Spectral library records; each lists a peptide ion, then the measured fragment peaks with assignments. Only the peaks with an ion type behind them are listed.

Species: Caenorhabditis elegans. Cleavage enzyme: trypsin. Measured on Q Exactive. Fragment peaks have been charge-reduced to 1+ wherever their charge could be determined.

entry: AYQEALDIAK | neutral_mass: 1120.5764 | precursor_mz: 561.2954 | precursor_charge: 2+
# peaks
147.112: 8.7 <y1>
201.087: 3.6 <int(EA)>
201.123: 5.9 <y2-NH3>
207.112: 100.0 <a2>
218.149: 25.9 <y2>
235.108: 13.2 <b2>
300.155: 7.1 <int(ALD)>
331.232: 15.3 <y3>
429.198: 5.4 <int(EALD)>
435.238: 51.8 <y8-H2O^2>
446.261: 11.1 <y4>
552.780: 5.2 <prec-NH3^2>
559.345: 8.3 <y5>
630.384: 19.0 <y6>
759.425: 56.7 <y7>
870.451: 36.7 <y8-NH3>
887.476: 15.2 <y8>
Confidence: firm

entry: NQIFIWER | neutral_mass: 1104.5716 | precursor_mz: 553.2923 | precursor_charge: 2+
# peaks
159.092: 19.1 <imm W>
175.119: 33.4 <y1>
226.082: 29.8 <b2-NH3>
243.109: 47.4 <b2>
293.161: 4.7 <y4-H2O^2>
356.193: 7.7 <b3>
473.216: 7.8 <y3-NH3>
490.242: 14.4 <y3>
603.327: 7.5 <y4>
750.393: 100.0 <y5>
863.477: 72.4 <y6>
Confidence: firm